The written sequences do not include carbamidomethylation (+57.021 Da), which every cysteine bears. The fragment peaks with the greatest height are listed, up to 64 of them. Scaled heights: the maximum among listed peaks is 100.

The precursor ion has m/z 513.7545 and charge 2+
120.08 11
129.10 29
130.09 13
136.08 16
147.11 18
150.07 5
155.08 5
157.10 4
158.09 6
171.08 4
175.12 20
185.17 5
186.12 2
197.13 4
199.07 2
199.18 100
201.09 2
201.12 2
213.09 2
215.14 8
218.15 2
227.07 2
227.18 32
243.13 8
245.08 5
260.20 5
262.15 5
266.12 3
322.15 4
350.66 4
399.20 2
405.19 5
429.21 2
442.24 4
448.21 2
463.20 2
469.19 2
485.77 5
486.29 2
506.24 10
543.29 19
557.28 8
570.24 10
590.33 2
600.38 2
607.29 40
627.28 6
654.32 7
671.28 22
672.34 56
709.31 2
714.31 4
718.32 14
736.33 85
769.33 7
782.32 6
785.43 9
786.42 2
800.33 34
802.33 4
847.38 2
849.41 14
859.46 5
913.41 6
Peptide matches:
#1 LLETTM[Oxidation]M[Oxidation]R - very high
Modifications: oxidation on M6 and oxidation on M7; Molecular formula: C41H75N11O15S2; Theoretical neutral mass: 1025.4886 Da; Matched intensity: 54%; Cleavages seen: 7 of 7; Order not shown by the fragments: none
Peak identities: 199.18 (a2), 736.33 (y6-CH4SO), 607.29 (y5-CH4SO), 800.33 (y6), 227.18 (b2), 671.28 (y5), 175.12 (y1), 849.41 (y7-CH4SO), 506.24 (y4-CH4SO), 570.24 (y4), 782.32 (y6-H2O), 913.41 (y7), 158.09 (y1-NH3), 405.19 (y3-CH4SO), 322.15 (y2), 469.19 (y3), 448.21 (y7-H2O(2+))

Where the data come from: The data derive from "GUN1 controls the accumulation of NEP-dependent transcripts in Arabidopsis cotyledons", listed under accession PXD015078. The biological source of the sample is Arabidopsis thaliana. Experimental condition: strain: Col-0; genotype: wild type; material: seedlings (cotyledons); treatment: lincomycin; time: 6 days after sowing; extract: soluble protein fraction. The peptides result from digestion with trypsin. Instrument | Q Exactive.